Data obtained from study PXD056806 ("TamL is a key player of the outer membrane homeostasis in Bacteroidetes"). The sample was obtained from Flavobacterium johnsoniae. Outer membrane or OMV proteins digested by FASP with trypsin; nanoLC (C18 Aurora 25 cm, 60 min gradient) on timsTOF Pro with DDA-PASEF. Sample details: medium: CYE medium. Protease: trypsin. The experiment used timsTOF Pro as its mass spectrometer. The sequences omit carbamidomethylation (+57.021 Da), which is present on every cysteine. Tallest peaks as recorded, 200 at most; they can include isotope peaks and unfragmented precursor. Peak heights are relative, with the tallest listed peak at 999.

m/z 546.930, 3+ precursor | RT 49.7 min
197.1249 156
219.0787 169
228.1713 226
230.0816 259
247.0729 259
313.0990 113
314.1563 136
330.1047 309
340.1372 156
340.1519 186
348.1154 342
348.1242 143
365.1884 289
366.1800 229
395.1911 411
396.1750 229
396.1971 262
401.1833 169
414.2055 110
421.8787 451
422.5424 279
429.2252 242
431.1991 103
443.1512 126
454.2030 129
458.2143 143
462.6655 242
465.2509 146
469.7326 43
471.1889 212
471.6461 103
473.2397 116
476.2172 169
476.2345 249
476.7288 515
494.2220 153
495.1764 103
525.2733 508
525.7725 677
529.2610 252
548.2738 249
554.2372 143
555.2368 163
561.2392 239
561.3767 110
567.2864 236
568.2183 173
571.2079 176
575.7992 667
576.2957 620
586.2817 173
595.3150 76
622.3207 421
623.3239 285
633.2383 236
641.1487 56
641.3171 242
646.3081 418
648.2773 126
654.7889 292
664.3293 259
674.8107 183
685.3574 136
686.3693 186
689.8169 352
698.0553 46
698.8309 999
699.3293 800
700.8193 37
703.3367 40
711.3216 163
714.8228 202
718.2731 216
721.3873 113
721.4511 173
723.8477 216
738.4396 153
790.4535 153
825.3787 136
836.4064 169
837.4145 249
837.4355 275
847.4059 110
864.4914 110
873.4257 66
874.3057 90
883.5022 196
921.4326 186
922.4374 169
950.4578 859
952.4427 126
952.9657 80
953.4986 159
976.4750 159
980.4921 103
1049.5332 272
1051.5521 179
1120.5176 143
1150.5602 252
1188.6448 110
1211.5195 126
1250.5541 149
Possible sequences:
- ELDMTVNDVKESMK - near certain, 99%
Backbone bonds with an ion: 10 of 13
From protein: RNA polymerase primary sigma factor (rpoD, Q5ICN4)
Taxon: Flavobacterium johnsoniae
Residues whose order the peaks leave open: E1-L2, S12-K14
Identified fragments:
340.15	b3-18
348.12	internal DMT
365.19	y3
471.19	b4-18
476.22	y4-18
494.22	y4
525.27	y9^2
567.29	y10-17^2
575.80	y10^2
576.30	y10^2 13C
622.32	y5
623.32	y5 13C
641.32	y11^2
689.82	y12-18^2
698.83	y12^2
699.33	y12^2 13C
721.39	y6
836.41	y7
950.46	y8
1049.53	y9
1150.56	y10